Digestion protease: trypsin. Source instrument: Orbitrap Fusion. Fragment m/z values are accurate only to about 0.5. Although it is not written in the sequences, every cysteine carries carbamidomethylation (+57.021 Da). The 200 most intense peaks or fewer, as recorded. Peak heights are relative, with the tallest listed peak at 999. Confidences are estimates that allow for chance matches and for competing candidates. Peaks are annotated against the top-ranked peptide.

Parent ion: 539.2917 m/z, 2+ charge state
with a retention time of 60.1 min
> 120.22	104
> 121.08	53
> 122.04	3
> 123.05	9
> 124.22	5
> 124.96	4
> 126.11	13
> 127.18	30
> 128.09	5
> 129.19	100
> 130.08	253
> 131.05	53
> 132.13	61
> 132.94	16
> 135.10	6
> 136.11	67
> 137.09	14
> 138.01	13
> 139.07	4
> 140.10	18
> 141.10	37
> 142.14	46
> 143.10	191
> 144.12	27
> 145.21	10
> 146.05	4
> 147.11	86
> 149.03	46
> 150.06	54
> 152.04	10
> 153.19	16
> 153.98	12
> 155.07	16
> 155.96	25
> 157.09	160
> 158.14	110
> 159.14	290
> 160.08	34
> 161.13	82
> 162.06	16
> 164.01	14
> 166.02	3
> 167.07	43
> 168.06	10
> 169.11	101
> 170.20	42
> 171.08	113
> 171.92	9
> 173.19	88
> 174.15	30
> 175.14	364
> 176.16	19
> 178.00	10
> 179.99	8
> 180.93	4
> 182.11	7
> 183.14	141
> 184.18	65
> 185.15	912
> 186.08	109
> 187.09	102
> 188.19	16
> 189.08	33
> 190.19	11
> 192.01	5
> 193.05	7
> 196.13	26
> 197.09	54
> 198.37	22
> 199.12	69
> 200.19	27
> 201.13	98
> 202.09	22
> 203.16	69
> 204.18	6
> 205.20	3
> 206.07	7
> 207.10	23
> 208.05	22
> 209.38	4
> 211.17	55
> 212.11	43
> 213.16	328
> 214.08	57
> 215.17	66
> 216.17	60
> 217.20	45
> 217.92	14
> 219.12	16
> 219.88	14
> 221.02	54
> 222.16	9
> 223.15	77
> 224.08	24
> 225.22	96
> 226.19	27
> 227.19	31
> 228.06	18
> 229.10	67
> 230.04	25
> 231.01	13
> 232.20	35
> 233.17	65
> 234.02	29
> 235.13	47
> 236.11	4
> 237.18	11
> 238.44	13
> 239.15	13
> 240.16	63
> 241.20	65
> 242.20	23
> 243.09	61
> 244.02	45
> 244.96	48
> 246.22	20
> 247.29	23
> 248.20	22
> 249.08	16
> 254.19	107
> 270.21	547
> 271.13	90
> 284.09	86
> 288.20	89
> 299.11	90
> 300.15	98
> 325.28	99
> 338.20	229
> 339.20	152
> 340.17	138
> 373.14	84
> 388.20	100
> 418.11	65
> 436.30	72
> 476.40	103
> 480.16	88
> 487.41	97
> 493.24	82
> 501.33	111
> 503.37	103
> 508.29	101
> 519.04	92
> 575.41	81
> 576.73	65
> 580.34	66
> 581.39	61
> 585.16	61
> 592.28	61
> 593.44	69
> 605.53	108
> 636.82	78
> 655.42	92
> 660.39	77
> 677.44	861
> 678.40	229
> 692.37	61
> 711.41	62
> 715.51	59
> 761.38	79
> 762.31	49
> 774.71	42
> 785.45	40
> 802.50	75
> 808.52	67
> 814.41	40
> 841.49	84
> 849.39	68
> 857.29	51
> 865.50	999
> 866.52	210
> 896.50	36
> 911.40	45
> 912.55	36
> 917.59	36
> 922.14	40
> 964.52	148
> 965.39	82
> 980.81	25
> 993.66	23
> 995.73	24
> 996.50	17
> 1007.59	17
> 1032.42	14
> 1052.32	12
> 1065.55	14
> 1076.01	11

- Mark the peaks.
  865.50 y7
185.15 a2
677.44 y5
270.21 b3
175.14 y1
213.16 b2
678.40 y5 iso1
338.20 y2
866.52 y7 iso1
157.09 y1-H2O
964.52 y8
965.39 y8 iso1
660.39 y5-NH3
593.44 b6-H2O
136.11 Imm-Y
808.52 y6
580.34 y4

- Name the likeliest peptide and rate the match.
  LVGMPLEYR
Match confidence: near certain, 99%
Next best: n/a

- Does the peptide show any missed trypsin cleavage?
  No, none.

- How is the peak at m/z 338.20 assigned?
  The annotation at m/z 338.20 is y2, which stands for the last 2 residues (YR), charge 1+.

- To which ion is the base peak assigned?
  The signal at m/z 865.50 corresponds to y7, namely the last 7 residues (GMPLEYR), charge 1+.

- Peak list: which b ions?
  b2 and b3.